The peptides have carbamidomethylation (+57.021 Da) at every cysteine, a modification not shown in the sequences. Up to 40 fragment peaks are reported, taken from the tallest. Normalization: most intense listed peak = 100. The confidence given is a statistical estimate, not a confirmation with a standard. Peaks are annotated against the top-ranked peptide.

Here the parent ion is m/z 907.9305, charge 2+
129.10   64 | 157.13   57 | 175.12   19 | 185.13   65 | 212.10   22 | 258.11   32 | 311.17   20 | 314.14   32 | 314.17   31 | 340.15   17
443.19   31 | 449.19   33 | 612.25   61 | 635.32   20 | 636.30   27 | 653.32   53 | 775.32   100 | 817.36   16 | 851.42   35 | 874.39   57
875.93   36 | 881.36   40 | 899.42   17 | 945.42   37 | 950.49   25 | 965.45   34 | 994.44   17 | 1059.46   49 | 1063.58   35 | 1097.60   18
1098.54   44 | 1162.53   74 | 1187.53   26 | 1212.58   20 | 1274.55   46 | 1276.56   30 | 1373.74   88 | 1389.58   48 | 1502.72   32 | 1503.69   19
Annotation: 175.12 (y(1) +R), 881.36 (y(7)), 994.44 (y(8) +L), 1162.53 (y(10) +PA), 1276.56 (y(11) +N), 653.32 (b(6)), 817.36 (y(7)-CH4SO), 1098.54 (y(10)-CH4SO), 1212.58 (y(11)-CH4SO), 635.32 (b(6)-H2O), 636.30 (b(6)-NH3), 875.93 (prec-CH4SO^2), 899.42 (prec-NH3^2)
Likeliest peptide: (pyro)-QLADKNPALGIDCM(ox)NR
Estimated confidence: highly likely
Close rivals: nothing close
Molecular formula: C74H123N23O26S2
Error: +0.7 ppm
Intensity explained: 27%
Bond coverage: 5 of 15
Source protein: T-complex protein 1 subunit epsilon (100115898, A0A7M7G6V9)
Protein positions: 482-497
Organism: Nasonia vitripennis
Apparently also in the isolation window: AIELDSQNAVYYCNR/2 at m/z 908.42, with 185.13 (b(2)), 314.17 (b(3)), 449.19 (y(3)), 612.25 (y(4)), 775.32 (y(5)), 874.39 (y(6)), 945.42 (y(7)), 1059.46 (y(8)), 1187.53 (y(9)), 1274.55 (y(10)), 1389.58 (y(11))

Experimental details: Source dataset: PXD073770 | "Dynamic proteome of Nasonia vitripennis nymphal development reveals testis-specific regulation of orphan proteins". Taxonomy: Nasonia vitripennis. Protein cleavage by trypsin. The measurements were made on Q Exactive HF.